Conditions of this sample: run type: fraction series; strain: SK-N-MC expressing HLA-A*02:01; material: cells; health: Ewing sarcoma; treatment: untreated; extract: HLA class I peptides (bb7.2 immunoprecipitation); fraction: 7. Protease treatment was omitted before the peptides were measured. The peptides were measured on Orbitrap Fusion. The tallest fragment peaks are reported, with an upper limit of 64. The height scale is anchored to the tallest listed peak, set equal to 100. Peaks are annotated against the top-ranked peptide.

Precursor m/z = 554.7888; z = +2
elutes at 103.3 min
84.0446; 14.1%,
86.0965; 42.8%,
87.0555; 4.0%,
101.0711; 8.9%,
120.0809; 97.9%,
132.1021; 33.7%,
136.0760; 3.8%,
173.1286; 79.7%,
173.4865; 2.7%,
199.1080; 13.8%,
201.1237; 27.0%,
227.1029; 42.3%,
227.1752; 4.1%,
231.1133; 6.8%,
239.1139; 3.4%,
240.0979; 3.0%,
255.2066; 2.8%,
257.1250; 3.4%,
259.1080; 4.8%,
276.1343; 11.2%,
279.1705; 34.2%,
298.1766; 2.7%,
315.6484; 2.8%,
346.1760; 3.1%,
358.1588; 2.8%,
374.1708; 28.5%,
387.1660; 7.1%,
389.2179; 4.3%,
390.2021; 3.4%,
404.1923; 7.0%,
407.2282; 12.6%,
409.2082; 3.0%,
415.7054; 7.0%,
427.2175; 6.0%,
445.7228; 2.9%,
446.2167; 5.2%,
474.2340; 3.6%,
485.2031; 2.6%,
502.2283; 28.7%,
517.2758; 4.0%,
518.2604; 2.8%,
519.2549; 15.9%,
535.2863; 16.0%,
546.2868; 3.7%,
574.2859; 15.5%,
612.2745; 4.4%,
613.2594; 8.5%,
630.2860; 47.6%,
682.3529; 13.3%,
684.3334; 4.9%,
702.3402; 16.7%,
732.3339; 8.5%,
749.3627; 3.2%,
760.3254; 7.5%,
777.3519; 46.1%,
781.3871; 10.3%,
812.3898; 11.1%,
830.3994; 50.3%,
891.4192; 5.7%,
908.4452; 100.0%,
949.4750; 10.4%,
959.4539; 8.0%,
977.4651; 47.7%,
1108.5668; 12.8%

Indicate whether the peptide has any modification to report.
Modifications to report: none.

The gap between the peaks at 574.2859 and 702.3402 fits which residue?
The distance between the peaks is 128.0543, which fits the residue mass of glutamine (Q), 128.0586.

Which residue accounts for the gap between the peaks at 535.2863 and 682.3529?
The match is phenylalanine (F): gap 147.0666, residue mass 147.0684.

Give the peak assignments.
84.0446  imm E-18
86.0965  imm L/I
101.0711  imm Q
120.0809  imm F
132.1021  y1
173.1286  a2
199.1080  PE-28 internal
201.1237  b2
227.1029  PE internal
257.1250  QQ internal
276.1343  FQ internal
279.1705  y2
298.1766  b3
374.1708  PEF internal
389.2179  y3-18
390.2021  y3-17
404.1923  FQQ internal
407.2282  y3
409.2082  b4-18
427.2175  b4
502.2283  PEFQ internal
517.2758  y4-18
518.2604  y4-17
535.2863  y4
546.2868  a5
574.2859  b5
630.2860  PEFQQ internal
682.3529  y5
684.3334  b6-18
702.3402  b6
777.3519  PEFQQF internal
812.3898  b7-18
830.3994  b7
891.4192  y7-17
908.4452  y7
949.4750  a8
959.4539  b8-18
977.4651  b8
1108.5668  precursor

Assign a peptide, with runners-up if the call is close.
SLPEFQQFL, probability 0.99

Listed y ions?
y1, y2, y3, y4, y5 and y7.

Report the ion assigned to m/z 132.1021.
Assignment for m/z 132.1021: y1, i.e. the last residue (L), charge 1+.

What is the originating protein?
1-phosphatidylinositol 4,5-bisphosphate phosphodiesterase gamma-1 (PLCG1, P19174), residues 250 to 258.

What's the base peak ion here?
The identity of the m/z 908.4452 peak is y7: the last 7 residues (PEFQQFL), charge 1+.